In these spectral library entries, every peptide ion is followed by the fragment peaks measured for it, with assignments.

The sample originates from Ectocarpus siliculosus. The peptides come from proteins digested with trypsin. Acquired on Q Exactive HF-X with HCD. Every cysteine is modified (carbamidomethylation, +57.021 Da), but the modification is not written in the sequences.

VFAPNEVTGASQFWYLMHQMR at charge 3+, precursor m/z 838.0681
175.1192: 18 [y1]
201.1229: 10 [int VT]
212.1029: 52 [int PN]
216.0980: 13 [int SQ]
219.1494: 98 [a2]
227.1021: 11
229.0934: 13
230.0773: 33
230.1148: 16 [int TGA]
244.0929: 14 [int NE]
247.1442: 100 [b2]
302.2839: 13
306.1604: 16 [y2]
313.1505: 10
318.1825: 19 [b3]
341.1459: 79 [int PNE]
343.1601: 14 [int NEV]
395.1925: 15
412.1776: 9
434.2175: 24 [y3]
440.2133: 36 [int PNEV]
444.2826: 21
511.2509: 11
571.2792: 57 [y4]
669.3226: 11
702.3178: 54 [y5]
726.6697: 10
732.3444: 23 [y18+++]
733.3355: 10
739.2869: 39
763.8533: 13 [y11++]
764.3453: 10
810.3635: 18
815.4005: 62 [y6]
820.3657: 11
823.4580: 9
827.8828: 25 [y13++]
878.4076: 73 [y14++]
884.4044: 9
894.4999: 27
927.9497: 24 [y15++]
928.9365: 21
955.4596: 13
978.4632: 72 [y7]
980.4546: 12
992.4590: 15 [y16++]
1032.4823: 11
1049.4792: 23 [y17++]
1089.4885: 11 [y18-NH3++]
1094.6051: 10
1098.0114: 44 [y18++]
1105.6208: 10
1106.6510: 11
1133.5239: 11 [y19++]
1164.5468: 65 [y8]
1166.5367: 15
1311.6143: 38 [y9]
1313.5909: 12
1439.6495: 12 [y10]
1440.6615: 13 [y10 iso1]
1445.8541: 16
1526.7069: 24 [y11]
1654.7446: 23 [y13]
1755.8191: 23 [y14]
Conf.: near certain, 99%

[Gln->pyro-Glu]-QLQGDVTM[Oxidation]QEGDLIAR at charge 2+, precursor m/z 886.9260
129.1026: 100
133.0434: 22
136.0624: 16
136.0760: 57
147.1129: 22
152.0571: 18
175.1193: 68 [y1]
199.1811: 24
200.1401: 21
202.1079: 17
227.1040: 20
246.1565: 62 [y2]
284.0893: 16
301.1139: 36 [int QGD]
302.2735: 27
341.1458: 39
353.1819: 74 [b3]
359.2412: 19 [y3]
410.2048: 16 [b4]
449.1906: 32
472.3269: 24 [y4]
525.2297: 59 [b5]
612.2475: 42
612.3482: 17
613.2596: 23
620.8470: 17
621.3476: 26
644.3746: 39 [y6]
649.8629: 15
691.9034: 15
692.4064: 17
707.3351: 16 [b7-H2O]
711.3253: 34
725.3444: 20 [b7]
773.4187: 30 [y7]
839.4708: 24
853.4139: 29
856.4708: 26
858.3912: 45
872.4249: 16
878.4484: 21
881.1060: 21
881.4420: 17
901.4706: 38 [y8]
959.4370: 50
970.5284: 23
984.5179: 22 [y9-CH4SO]
986.5242: 18
1013.5764: 21
1014.5612: 18
1041.5521: 39
1048.5135: 39 [y9]
1058.5750: 36
1085.5682: 46
1087.5123: 31
1149.5560: 50 [y10]
1247.5405: 32
1248.5334: 42
1249.5625: 24
1417.6415: 21
1418.6433: 29
1420.6758: 17 [y13]
1488.6882: 18
1489.6814: 29
Conf.: near certain, 99%

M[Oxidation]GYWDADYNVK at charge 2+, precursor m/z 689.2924
101.0714: 19
102.0554: 28
110.0714: 10
120.0810: 20
129.1025: 32 [y1-H2O]
130.0865: 12 [y1-NH3]
136.0757: 69 [Y immonium]
140.0704: 13
147.1128: 19 [y1]
159.0915: 17 [W immonium]
175.1192: 15
177.0692: 16 [a2]
184.1079: 16
185.0921: 24
195.0768: 11
201.0867: 22
202.1202: 15
205.0643: 51 [b2]
212.1028: 41
213.0865: 23
230.1139: 32
252.0359: 11
276.0986: 10
304.1288: 20 [b3-CH4SO]
324.1172: 16
341.1457: 20
342.1293: 43
342.1715: 13
359.1559: 12
360.1728: 14
360.2249: 13 [y3]
368.1274: 61 [b3]
412.1815: 23
413.1648: 79
430.1894: 13
511.2525: 14
512.2381: 24
516.2724: 18
523.2891: 23 [y4]
573.7883: 29
638.3188: 11 [y5]
647.3197: 20
670.8373: 23
671.3307: 11
676.2828: 12
679.8432: 94
709.3530: 17 [y6]
734.3500: 61
780.4039: 26
789.3955: 16
824.3793: 38 [y7]
847.4330: 78
848.4357: 100
893.4828: 14
918.4133: 31
946.5023: 20
947.5049: 40
964.5241: 15
1010.4540: 46 [y8]
1017.5352: 22
1018.5425: 33
1049.5205: 14
1146.5831: 19
1147.5825: 48
Conf.: near certain, 99%

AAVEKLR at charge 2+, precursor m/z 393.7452
60.5914: 4
60.5946: 4
70.0658: 24
72.0771: 5
72.0815: 90 [V immonium]
74.0607: 7
84.0449: 5 [E-H2O immonium]
84.0814: 25 [K-NH3 immonium]
86.0971: 24 [L/I immonium]
102.0552: 7 [E immonium]
110.0717: 13
112.0871: 5 [R-NH3 immonium]
115.0869: 80 [a2]
116.0709: 4
120.0807: 5
129.1025: 37
130.0862: 8
136.0758: 7
143.0817: 77 [b2]
143.1180: 33 [int AV-CO]
147.1130: 18
149.0234: 7
150.0266: 9
155.0815: 4
157.1086: 4 [y1-H2O]
158.0925: 5 [y1-NH3]
159.0731: 6
170.1541: 7
171.1126: 14 [int AV]
173.0922: 7
175.1192: 54 [y1]
178.0520: 5
182.1171: 5
184.1699: 18
197.1285: 20
201.1238: 18 [int VE-CO]
210.0251: 14
215.3919: 15
221.6420: 8
229.1180: 10 [int VE]
234.1527: 17
240.1348: 8
242.1494: 15 [b3]
246.1561: 8
262.0853: 4
264.1690: 11 [y4-H2O++]
273.1745: 9 [y4++]
274.1872: 16
281.1233: 4
288.2025: 15 [y2]
304.6965: 4
315.1828: 4
322.7083: 81 [y5++]
358.1790: 4
358.2269: 71 [y6++]
385.2190: 5
416.2978: 48 [y3]
442.2752: 10
514.2595: 11
527.3265: 5 [y4-H2O]
528.3182: 7 [y4-NH3]
545.3412: 100 [y4]
644.4094: 49 [y5]
715.4440: 5 [y6]
Conf.: near certain, 98%